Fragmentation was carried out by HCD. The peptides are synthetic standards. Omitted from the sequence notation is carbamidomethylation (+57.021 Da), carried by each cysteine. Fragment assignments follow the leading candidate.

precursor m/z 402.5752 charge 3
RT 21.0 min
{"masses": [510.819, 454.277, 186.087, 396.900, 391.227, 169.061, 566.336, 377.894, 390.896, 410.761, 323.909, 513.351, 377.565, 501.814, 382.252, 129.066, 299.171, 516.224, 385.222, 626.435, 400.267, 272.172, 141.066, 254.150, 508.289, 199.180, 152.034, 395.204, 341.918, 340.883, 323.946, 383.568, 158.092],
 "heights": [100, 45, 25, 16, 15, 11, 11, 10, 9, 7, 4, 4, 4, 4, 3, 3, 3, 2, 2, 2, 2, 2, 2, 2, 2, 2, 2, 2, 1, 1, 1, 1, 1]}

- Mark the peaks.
  158.092 [a2] | 169.061 [b2-NH3] | 186.087 [b2] | 272.172 [y2] | 299.171 [b3] | 340.883 [y9+++] | 382.252 [y6++] | 383.568 [y10+++] | 395.204 [internal LSGH] | 396.900 [precursor-NH3+++] | 400.267 [y3] | 410.761 [y7++] | 454.277 [y8++] | 501.814 [y9-H2O++] | 510.819 [y9++] | 513.351 [y4] | 566.336 [y10-NH3++] | 626.435 [y5]

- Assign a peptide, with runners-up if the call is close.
  GQLSGHLLKPR (0.99)